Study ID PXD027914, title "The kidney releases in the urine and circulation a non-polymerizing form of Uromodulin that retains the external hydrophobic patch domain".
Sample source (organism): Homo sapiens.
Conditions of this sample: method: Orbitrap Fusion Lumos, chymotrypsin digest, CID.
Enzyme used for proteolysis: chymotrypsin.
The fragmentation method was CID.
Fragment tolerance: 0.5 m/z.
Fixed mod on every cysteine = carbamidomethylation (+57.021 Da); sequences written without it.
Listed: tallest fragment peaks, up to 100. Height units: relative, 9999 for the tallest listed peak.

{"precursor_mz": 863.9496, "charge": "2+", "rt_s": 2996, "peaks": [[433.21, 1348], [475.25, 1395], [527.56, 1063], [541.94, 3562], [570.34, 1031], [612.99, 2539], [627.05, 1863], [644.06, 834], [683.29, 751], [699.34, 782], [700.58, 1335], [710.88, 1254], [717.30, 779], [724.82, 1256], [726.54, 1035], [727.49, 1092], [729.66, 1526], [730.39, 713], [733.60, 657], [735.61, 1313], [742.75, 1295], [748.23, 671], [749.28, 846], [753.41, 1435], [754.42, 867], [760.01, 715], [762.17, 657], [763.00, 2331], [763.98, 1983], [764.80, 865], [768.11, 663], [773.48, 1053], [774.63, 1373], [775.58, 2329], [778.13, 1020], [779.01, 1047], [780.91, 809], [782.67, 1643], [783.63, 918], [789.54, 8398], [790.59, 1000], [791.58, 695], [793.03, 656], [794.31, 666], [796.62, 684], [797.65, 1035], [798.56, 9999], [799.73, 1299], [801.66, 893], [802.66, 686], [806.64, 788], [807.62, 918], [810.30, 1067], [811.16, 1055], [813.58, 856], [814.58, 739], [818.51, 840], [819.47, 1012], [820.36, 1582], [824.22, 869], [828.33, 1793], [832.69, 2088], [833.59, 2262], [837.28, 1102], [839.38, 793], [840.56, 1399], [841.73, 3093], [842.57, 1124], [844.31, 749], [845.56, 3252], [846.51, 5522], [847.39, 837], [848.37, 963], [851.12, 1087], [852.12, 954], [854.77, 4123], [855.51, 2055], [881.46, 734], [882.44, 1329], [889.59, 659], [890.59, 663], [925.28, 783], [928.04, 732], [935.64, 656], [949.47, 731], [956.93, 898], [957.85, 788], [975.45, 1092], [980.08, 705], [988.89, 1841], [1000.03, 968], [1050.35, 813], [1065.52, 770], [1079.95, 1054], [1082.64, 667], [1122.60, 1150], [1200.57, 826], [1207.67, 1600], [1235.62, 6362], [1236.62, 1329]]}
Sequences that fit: {"GLAREQARAEGIPVEM": "firm, 99%"}
Chemical formula: C72H123N23O24S | Theoretical neutral mass: 1725.8832 Da | Cleavages seen: 7 of 15 | From protein: Triokinase/FMN cyclase (TKFC, Q3LXA3) | Peptide ends: one end was not made by the enzyme | Residues whose order the peaks leave open: G1-L2, A3-E5, Q6-A7, A9-E10, G11-I12, P13-E15
Peak labels: 475.25: y4+ | 845.56: y8+ | 1200.57: y11+ | 779.01: y14++ | 726.54: b7+ | 882.44: b8+ | 1082.64: b10+ | 541.94: b10++ | 789.54: b15++ | 935.64: b9-H2O+ | 1065.52: b10-NH3+ | 1122.60: b11-NH3+ | 1235.62: b12-NH3+ | 570.34: y5-H2O+ or b11++ | 854.77: prec-H2O++ | 1236.62: b12-NH3+ iso1